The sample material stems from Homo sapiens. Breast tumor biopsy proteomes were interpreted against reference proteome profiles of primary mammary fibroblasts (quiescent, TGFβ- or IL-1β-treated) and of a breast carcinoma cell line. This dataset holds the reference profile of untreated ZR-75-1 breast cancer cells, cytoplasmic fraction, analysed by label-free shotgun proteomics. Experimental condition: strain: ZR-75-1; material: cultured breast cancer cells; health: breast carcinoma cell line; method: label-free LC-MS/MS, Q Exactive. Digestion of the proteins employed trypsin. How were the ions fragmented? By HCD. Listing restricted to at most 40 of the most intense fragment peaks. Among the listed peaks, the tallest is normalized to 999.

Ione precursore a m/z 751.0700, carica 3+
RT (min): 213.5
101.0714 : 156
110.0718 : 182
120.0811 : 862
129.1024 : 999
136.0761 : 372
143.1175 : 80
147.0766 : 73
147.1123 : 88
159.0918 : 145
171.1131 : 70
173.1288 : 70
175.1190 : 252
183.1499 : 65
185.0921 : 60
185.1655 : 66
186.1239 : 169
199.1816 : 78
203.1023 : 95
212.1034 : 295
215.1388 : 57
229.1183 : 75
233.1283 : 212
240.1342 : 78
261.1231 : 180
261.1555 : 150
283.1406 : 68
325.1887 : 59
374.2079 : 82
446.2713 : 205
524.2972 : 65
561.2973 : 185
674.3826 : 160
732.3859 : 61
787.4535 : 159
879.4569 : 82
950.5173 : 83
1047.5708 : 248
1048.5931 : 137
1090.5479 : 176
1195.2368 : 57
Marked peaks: 120.0811 (F immonium); 129.1024 (y1-H2O); 136.0761 (Y immonium); 147.1123 (y1); 186.1239 (b3-H2O++); 229.1183 (LD internal); 233.1283 (PY-CO internal); 261.1231 (PY internal); 261.1555 (y2); 374.2079 (LPY internal); 446.2713 (y4); 524.2972 (y9++); 561.2973 (y5); 674.3826 (y6); 732.3859 (b6); 787.4535 (y7); 879.4569 (b7); 950.5173 (y8); 1047.5708 (y9)
Top candidate: FKLDLDFPN[+0.9840]LPYLLDGKNK [more likely than not, 80%] / FKLDLDFPNLPYLLDGKNK selected as M+1 [less likely, 20%]
The 1 Da shift has two readings: isotope or deamidation.
Measured neutral mass: 2250.188 Da